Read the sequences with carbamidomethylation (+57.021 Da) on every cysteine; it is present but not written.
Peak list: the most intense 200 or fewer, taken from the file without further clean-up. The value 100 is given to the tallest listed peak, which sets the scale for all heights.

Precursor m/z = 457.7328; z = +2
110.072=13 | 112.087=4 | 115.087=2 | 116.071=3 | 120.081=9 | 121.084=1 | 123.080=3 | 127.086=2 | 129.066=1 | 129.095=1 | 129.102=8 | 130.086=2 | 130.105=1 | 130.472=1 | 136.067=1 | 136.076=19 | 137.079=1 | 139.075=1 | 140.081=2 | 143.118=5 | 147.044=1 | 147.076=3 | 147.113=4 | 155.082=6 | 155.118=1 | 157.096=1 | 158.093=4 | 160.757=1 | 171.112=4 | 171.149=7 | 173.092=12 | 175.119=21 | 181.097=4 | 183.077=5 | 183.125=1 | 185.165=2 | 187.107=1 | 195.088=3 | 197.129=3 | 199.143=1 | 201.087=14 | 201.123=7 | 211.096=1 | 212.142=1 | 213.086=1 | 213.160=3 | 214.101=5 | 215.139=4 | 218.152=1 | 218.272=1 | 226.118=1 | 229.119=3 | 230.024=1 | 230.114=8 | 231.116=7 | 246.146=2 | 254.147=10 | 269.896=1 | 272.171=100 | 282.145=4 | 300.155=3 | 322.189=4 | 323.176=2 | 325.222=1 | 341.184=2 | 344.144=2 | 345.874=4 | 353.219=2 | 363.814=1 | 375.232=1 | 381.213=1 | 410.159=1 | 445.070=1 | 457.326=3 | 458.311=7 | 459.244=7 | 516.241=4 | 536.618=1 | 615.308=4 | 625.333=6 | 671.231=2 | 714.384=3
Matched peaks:
mz,ion
175.119,y1
272.171,y2
516.241,y4
615.308,y5
714.384,y6
201.087,b2
300.155,b3
158.093,y1-NH3
183.077,b2-H2O
282.145,b3-H2O
381.213,b4-H2O
173.092,a2
143.118,internal AV-CO
171.112,internal AV
171.149,internal VV-CO
199.143,internal VV
201.123,internal VE-CO
213.086,internal DP
229.119,internal VE
344.144,internal VED
112.087,R-NH3 immonium
Putative peptide: EAVVEDPR
Conf.: probable, 95%
Competing matches: none found
PTMs: none
Calculated mass: 913.4505 Da
Precursor error: +0.6 ppm
Intensity explained: 52%
Bond coverage: 5 of 7
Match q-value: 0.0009
Protein's organism: Synechococcus elongatus
Precursor neutral mass: 913.451 Da
Order not shown by the fragments: E1-A2, E5-D6

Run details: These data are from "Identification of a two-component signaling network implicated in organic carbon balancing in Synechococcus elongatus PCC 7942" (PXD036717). The origin of the sample is Synechococcus elongatus PCC 7942 = FACHB-805. Digestion was done with trypsin. The data come from Q Exactive. Fragment m/z values are singly charged equivalents where a charge could be assigned, and as recorded otherwise.